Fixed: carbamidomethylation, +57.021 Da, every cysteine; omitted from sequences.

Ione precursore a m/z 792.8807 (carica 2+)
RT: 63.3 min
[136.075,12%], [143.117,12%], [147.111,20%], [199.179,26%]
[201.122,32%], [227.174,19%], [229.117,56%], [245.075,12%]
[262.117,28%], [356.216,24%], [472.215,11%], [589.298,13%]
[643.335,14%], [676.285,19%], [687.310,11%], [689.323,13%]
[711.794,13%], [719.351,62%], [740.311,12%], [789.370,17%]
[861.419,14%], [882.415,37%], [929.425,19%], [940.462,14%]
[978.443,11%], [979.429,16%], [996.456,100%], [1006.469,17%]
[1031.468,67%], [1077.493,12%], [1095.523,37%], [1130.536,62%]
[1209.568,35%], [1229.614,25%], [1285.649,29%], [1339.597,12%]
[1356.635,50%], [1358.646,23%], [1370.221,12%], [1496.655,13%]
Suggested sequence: VEFNVNYTQDLDK 99%
PTMs: none | Monoisotopic mass: 1583.7468 Da | Explained intensity: 49% | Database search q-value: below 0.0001 | Precursor neutral mass: 1583.747 Da
Interpreted peaks:
- 136.08: immonium Y
- 147.11: y1+
- 201.12: a2+
- 229.12: b2+
- 262.12: int FN
- 472.22: b4-H2O+
- 589.30: b5+
- 719.35: y6+
- 882.42: y7+
- 978.44: y8-H2O+
- 979.43: y8-NH3+
- 996.46: y8+
- 1077.49: b9-H2O+
- 1209.57: y10+
- 1339.60: y11-NH3+
- 1356.64: y11+
Likely interfering peptide: ILEVVNQIQDEER, 2+, precursor 792.91. Ions: b2+ 227.17, b3+ 356.22, y5+ 676.29, y6+ 789.37, y8+ 1031.47, y9+ 1130.54, y11+ 1358.65

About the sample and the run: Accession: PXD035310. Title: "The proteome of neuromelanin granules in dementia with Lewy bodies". Taxonomy: Homo sapiens. Proteolysis: trypsin. Fragmentation: HCD; instrument: Orbitrap Fusion Lumos.